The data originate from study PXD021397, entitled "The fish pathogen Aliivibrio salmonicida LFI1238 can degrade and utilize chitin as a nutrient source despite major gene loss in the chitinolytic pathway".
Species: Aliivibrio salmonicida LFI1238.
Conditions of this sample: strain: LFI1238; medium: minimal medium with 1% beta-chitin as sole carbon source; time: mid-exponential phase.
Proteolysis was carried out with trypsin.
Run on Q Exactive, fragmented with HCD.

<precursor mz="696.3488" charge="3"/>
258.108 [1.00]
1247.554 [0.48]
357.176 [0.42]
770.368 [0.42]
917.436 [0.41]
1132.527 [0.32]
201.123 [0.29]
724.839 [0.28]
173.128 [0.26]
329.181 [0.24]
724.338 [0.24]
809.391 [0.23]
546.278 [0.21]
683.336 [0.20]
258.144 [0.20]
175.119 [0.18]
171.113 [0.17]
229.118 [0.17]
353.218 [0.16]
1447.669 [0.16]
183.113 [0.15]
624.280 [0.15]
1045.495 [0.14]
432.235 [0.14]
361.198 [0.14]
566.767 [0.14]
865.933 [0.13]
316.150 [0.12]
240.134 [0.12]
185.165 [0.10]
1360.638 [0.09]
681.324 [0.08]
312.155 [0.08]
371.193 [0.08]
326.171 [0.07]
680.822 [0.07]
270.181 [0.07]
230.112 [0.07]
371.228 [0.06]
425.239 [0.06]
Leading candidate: GAEVIGISIDSQFSHNAWR, 0.99
PTMs: none
Calculated monoisotopic mass: 2086.0232 Da
Intensity explained: 93%
Cleavages seen: 15 of 18
From protein: Thioredoxin peroxidase (VSAL_I2441, B6EK71)
Taxon: Aliivibrio salmonicida
Stretches of unproven order: G1-E3, G6-I7
Peak labels:
IG internal	171.113
IS-CO internal	173.128
y1	175.119
IS-H2O internal	183.113
IS internal	201.123
EV internal	229.118
a3	230.112
GIS-H2O internal	240.134
b3	258.108
GIS internal	258.144
VIG internal	270.181
SID internal	316.150
a4	329.181
b4	357.176
y2	361.198
IGIS internal	371.228
y3	432.235
y4	546.278
y9^2	566.767
y10^2	624.280
y11^2	680.822
y11^2 13C	681.324
y5	683.336
y12^2	724.338
y12^2 13C	724.839
y6	770.368
y14^2	809.391
y15^2	865.933
y7	917.436
y8	1045.495
y9	1132.527
y10	1247.554
y11	1360.638
y12	1447.669